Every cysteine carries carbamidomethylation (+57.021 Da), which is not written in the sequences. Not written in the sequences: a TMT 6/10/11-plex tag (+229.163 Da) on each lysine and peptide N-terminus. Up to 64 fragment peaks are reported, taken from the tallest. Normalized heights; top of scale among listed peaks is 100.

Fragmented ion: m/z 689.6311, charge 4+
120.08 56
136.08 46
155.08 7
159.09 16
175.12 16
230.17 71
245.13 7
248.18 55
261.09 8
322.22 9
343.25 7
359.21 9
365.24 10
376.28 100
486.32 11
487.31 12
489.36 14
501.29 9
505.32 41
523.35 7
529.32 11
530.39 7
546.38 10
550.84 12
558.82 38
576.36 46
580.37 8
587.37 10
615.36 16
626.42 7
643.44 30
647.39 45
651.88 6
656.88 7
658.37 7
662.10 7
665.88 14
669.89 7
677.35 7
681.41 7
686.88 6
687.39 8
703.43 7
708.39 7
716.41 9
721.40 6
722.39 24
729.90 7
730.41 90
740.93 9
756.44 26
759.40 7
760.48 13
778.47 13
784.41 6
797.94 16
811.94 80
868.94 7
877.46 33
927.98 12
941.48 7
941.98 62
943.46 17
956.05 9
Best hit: EAAIKEETEYMELLAAEK
Est. probability: 0.99
PTMs: only the fixed ones
Formula: C114[13C]12H206N23[15N]3O39S
Mass error: -0.6 ppm
Matched intensity: 57%
Bonds covered: 15 of 17
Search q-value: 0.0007
Protein: Transmembrane and coiled-coil domain-containing protein 3 (TMCO3, Q6UWJ1)
Residues: 144-161
Protein's organism: Homo sapiens
Measured neutral mass: 2754.495 Da
Order not shown by the fragments: I4-K5
Annotated peaks: imm Y (136.08), cleaved tag (230.17), ME internal (261.09), b1 (359.21), y1 (376.28), b5++ (486.32), y2-H2O (487.31), b3 (501.29), y2 (505.32), b6++ (550.84), y3 (576.36), b7++ (615.36), y4 (647.39), b8-H2O++ (656.88), b8++ (665.88), b9-H2O++ (721.40), b9++ (730.41), y5 (760.48), b10++ (811.94), b11-NH3++ (868.94), b11++ (877.46), b12++ (941.98)

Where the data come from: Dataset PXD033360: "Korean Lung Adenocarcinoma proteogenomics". In terms of species, the sample is from Homo sapiens. The sample: material: lung tissue; clinical group: never-smoker lung adenocarcinoma without EGFR or ALK alteration; extract: tryptic peptides, high-pH reversed-phase fraction, global proteome; fraction: 4. Digestion: trypsin. MS instrument: Q Exactive | fragmentation: HCD.